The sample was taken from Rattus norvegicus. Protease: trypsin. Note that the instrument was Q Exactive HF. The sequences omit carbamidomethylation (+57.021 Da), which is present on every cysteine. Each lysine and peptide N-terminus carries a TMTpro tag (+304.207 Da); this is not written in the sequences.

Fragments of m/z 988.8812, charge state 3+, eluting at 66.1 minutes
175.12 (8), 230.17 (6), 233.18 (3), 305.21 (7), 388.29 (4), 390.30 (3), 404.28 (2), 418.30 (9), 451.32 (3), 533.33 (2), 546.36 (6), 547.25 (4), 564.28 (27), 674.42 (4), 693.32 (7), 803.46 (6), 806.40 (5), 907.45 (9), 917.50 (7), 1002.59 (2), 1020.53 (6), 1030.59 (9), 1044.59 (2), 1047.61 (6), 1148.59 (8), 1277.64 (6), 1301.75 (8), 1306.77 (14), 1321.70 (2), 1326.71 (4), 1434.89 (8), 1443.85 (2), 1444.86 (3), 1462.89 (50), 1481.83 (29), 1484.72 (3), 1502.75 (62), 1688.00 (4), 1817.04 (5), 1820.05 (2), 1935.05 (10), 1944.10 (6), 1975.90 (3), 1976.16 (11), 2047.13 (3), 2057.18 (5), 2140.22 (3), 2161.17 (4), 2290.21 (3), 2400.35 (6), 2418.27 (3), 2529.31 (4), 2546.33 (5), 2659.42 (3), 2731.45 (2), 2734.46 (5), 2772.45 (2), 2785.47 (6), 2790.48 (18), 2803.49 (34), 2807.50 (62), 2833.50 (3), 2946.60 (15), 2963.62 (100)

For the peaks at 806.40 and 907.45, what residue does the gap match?
Peak-to-peak difference 101.05; matches threonine (T), residue mass 101.05.

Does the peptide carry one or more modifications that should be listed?
No modification to report.

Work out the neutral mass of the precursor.
Taking the proton mass 1.00728 off the m/z and then multiplying by 3 gives 2963.622 Da.

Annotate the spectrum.
m/z 175.12: y1+
m/z 305.21: tag ion
m/z 390.30: a1+
m/z 418.30: b1+
m/z 546.36: b2+
m/z 547.25: y4-NH3+
m/z 564.28: y4+
m/z 674.42: b3+
m/z 693.32: y5+
m/z 803.46: b4+
m/z 806.40: y6+
m/z 907.45: y7+
m/z 917.50: b5+
m/z 1002.59: a6+
m/z 1020.53: y8+
m/z 1030.59: b6+
m/z 1148.59: y9+
m/z 1277.64: y10+
m/z 1434.89: a7+
m/z 1462.89: b7+
m/z 1502.75: y12+
m/z 1688.00: b9+
m/z 1817.04: b10+
m/z 1935.05: y13+
m/z 2529.31: y18-H2O+

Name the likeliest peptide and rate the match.
LQQENLKPQEQLTLEPYER [almost certain, 99%]

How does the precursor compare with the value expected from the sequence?
The theoretical value, m/z 988.8811, yields a relative error of +0.1 ppm.